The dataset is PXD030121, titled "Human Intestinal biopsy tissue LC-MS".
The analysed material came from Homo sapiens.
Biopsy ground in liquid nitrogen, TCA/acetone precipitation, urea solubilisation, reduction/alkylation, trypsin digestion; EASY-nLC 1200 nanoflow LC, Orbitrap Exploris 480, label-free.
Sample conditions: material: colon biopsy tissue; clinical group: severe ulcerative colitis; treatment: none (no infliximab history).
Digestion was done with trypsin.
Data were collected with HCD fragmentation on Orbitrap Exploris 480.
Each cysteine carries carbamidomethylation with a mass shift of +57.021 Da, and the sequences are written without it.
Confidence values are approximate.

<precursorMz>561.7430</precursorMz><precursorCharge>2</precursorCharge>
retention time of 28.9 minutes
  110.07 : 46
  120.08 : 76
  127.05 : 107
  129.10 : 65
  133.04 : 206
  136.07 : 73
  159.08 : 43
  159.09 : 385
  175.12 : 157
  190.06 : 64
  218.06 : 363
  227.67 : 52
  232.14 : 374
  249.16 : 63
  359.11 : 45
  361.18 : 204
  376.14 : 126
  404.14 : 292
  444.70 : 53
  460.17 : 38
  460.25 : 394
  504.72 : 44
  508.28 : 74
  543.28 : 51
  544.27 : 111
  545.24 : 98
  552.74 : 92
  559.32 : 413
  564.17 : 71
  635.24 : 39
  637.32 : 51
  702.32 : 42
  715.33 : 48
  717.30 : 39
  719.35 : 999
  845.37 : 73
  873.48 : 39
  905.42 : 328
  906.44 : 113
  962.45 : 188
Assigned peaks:
mz,ion
175.12,y1
232.14,y2
361.18,y3
460.25,y4
559.32,y5
719.35,y6
905.42,y7
962.45,y8
218.06,b2
404.14,b3
564.17,b4
702.32,y6-NH3
444.70,y7-NH3++
133.04,a1
190.06,a2
376.14,a3
552.74,precursor-H2O++
159.09,immonium W
Sequence: CGWCVVEGR, 99%
Mods: only the fixed ones
Elemental formula: C46H71N15O14S2
Precursor error: -2.8 ppm
Share of listed intensity explained: 77%
Bond coverage: 8 of 8
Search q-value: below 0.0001
Stretches of unproven order: none